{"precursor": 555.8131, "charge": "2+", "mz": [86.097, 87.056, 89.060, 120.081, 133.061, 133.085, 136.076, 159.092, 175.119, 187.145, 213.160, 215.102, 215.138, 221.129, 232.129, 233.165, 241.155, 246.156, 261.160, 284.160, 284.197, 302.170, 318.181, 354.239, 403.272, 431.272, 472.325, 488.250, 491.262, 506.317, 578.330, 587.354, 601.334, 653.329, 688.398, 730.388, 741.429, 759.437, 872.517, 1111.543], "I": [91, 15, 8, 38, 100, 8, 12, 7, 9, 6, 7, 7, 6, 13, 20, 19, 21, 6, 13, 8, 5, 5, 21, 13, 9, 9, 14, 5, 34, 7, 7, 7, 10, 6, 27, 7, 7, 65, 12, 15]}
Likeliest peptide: FLGLFSTLVN [secure, 99%]
Modifications: none; Molecular formula: C54H83N11O14; Share of listed intensity explained: 53%; Source protein: Amino acid permease/ SLC12A domain-containing protein (SMACR_09625, A0A8S8ZFP5); Species: Sordaria macrospora; Neutral mass: 1109.612 Da; Termini: one end was not made by the enzyme
Marked peaks: 133.061 y1, 232.129 y2, 261.160 b2, 318.181 b3, 578.330 b5, 215.102 y2-NH3, 233.165 a2, 187.145 internal TL-CO, 213.160 internal LV, 215.138 internal TL, 284.160 internal STL-H2O, 284.197 internal LGL, 302.170 internal STL, 86.097 immonium L/I, 87.056 immonium N, 120.081 immonium F

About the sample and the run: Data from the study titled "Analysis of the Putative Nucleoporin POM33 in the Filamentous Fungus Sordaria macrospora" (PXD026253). The sample originates from Sordaria macrospora. Sample details: material: mycelium; medium: biomalt maize medium (BMM), liquid; time: 3 days growth; extract: anti-TagRFP-T pulldown, in-gel tryptic digest. The digest was prepared with trypsin. Run on Q Exactive HF. Note that fragments of known charge are reported as if singly charged.